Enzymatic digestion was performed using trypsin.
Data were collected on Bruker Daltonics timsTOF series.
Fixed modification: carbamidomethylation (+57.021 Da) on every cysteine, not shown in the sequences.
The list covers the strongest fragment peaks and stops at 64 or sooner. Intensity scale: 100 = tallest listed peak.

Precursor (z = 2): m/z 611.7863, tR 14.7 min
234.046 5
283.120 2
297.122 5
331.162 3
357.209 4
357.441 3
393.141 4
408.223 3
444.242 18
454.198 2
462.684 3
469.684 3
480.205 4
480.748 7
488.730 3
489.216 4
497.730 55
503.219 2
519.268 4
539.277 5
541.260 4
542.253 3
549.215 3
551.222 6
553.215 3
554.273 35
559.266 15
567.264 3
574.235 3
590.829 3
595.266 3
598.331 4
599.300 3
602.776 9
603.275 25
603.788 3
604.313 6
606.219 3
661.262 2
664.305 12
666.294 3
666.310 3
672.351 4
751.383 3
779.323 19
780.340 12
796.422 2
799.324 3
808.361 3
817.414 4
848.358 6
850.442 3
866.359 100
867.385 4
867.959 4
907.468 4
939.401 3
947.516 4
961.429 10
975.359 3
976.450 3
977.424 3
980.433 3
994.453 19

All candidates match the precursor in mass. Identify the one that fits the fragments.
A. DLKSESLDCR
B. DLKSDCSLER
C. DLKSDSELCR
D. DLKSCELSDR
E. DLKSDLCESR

E, DLKSDLCESR. Matching b and y ions: 7 for A, 9 for B, 9 for C, 7 for D and 12 for E.

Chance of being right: 99%
Peak labels: 357.209 b_3; 444.242 b_4; 488.730 y_8-18^2; 489.216 y_8-17^2; 497.730 y_8^2; 541.260 b_5-18; 551.222 y_4; 554.273 y_9^2; 559.266 b_5; 602.776 parent-18^2; 603.275 parent-17^2; 664.305 y_5; 672.351 b_6; 779.323 y_6; 848.358 y_7-18; 866.359 y_7; 961.429 b_8; 976.450 y_8-18; 977.424 y_8-17; 994.453 y_8